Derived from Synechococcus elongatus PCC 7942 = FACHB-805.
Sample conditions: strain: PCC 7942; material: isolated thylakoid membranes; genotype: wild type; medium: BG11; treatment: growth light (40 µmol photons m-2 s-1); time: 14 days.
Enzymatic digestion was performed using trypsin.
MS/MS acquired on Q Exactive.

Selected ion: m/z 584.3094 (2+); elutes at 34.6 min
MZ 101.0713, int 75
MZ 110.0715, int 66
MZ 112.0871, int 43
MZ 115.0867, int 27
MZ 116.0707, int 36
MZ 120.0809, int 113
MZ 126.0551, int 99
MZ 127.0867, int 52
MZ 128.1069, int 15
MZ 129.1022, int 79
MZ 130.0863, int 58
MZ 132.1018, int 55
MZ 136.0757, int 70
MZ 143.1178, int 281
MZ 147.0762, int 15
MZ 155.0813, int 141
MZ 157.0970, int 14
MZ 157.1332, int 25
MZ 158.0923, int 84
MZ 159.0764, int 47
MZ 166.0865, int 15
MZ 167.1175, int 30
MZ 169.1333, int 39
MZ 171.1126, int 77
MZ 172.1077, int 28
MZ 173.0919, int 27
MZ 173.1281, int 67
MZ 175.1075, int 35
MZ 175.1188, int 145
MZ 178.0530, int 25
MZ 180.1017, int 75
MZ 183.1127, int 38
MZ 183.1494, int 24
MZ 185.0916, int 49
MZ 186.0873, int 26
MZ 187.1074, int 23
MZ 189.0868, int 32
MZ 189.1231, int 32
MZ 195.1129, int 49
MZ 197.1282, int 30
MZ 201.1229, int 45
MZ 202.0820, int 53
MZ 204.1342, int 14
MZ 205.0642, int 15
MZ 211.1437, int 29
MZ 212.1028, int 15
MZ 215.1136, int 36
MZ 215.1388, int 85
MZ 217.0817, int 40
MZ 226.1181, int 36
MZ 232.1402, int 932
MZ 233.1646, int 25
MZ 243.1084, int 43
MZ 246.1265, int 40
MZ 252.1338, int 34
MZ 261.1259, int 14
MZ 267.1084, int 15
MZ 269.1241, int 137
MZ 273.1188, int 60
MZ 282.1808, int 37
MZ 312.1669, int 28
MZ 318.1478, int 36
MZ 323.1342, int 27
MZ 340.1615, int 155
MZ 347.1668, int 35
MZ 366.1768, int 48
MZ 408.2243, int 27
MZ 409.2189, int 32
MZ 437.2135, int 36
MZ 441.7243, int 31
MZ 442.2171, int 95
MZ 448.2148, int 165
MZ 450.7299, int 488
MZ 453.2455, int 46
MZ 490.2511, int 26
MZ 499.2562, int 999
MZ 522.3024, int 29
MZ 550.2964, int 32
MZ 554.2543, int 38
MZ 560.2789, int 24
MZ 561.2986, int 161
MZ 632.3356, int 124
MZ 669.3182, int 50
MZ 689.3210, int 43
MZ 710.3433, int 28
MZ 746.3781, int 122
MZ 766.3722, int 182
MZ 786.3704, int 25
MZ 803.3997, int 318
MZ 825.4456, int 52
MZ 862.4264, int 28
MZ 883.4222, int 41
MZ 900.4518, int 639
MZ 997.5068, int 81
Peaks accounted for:
m/z 175.1188: y1
m/z 232.1402: y2
m/z 347.1668: y3
m/z 448.2148: y4
m/z 561.2986: y5
m/z 632.3356: y6
m/z 746.3781: y7
m/z 803.3997: y8
m/z 900.4518: y9
m/z 450.7299: y9++
m/z 997.5068: y10
m/z 499.2562: y10++
m/z 171.1126: b2
m/z 158.0923: y1-NH3
m/z 215.1136: y2-NH3
m/z 786.3704: y8-NH3
m/z 883.4222: y9-NH3
m/z 441.7243: y9-H2O++
m/z 442.2171: y9-NH3++
m/z 490.2511: y10-H2O++
m/z 143.1178: a2
m/z 127.0867: PG-CO internal
m/z 155.0813: PG internal
m/z 167.1175: PP-CO internal
m/z 183.1494: LP-CO internal
m/z 186.0873: NA internal
m/z 189.0868: TD-CO internal
m/z 195.1129: PP internal
m/z 197.1282: IT-H2O internal
m/z 211.1437: LP internal
m/z 215.1388: IT internal
m/z 217.0817: TD internal
m/z 243.1084: GNA internal
m/z 252.1338: PPG internal
m/z 269.1241: PGN internal
m/z 340.1615: PGNA internal
m/z 366.1768: PPGN internal
m/z 437.2135: PPGNA internal
m/z 453.2455: PGNAI internal
m/z 550.2964: PPGNAI internal
m/z 112.0871: immonium R-NH3
Best match: GLPPGNAITDGR
Posterior probability: 99%
Mods: none
Share of listed intensity explained: 73%
Observed mass: 1166.604 Da
Order not fixed by the main ion series: G1-L2